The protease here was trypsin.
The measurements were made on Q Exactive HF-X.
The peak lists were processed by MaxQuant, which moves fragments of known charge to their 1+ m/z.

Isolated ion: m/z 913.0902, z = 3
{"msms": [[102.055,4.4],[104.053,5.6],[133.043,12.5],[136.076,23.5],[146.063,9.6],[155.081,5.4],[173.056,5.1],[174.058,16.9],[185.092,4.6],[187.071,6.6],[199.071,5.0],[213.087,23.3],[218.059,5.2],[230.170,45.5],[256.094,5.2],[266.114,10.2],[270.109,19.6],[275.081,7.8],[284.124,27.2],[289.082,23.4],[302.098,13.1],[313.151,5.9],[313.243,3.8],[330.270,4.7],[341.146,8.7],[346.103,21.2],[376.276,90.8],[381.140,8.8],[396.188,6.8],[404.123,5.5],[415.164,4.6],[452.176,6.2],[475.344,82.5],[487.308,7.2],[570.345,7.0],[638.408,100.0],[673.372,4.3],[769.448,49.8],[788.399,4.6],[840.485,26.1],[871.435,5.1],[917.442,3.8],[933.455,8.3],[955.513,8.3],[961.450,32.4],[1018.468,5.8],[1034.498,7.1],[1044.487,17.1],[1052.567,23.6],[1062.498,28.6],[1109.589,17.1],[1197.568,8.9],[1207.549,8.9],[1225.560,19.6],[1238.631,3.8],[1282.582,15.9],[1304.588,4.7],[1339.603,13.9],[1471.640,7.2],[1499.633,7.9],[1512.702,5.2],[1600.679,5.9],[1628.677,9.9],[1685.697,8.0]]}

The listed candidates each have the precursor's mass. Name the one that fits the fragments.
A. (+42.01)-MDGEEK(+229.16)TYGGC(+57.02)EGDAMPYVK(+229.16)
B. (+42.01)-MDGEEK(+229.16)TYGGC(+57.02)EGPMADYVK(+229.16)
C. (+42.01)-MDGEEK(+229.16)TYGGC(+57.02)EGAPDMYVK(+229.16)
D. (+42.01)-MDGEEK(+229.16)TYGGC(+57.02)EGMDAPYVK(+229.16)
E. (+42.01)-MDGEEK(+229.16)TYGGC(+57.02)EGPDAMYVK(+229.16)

Select E ((+42.01)-MDGEEK(+229.16)TYGGC(+57.02)EGPDAMYVK(+229.16)). Matching b and y ions: 18 for A, 19 for B, 19 for C, 18 for D and 21 for E.

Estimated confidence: 0.99
Peak labels:
y3 638.408
y1 376.276
y2 475.344
y4 769.448
cleaved tag 230.170
b6 961.450
b7 1062.498
int EGP 284.124
y5 840.485
y7 1052.567
imm Y 136.076
b2 289.082
int PD 213.087
b3 346.103
b8 1225.560
int GPD 270.109
b7-18 1044.487
y8 1109.589
b1 174.058
b9 1282.582
b10 1339.603
int DGE 302.098
imm C(cam) 133.043
int EGP-18 266.114
b12 1628.677
a1 146.063
a8 1197.568
b8-18 1207.549
int GPDA 341.146
a6 933.455
y6 955.513
b13 1685.697
b11 1499.633
int GGC(+57.02) 275.081
int EK(+229.16) 487.308
a11 1471.640
a7 1034.498
int GE 187.071
a12 1600.679
imm M 104.053
int GGC(+57.02)E 404.123
int GP 155.081
int GC(+57.02) 218.059
y12 1512.702
int DG 173.056
int PD-28 185.092
int PDAM 415.164
imm E 102.055
int GEEK(+229.16) 673.372
y9 1238.631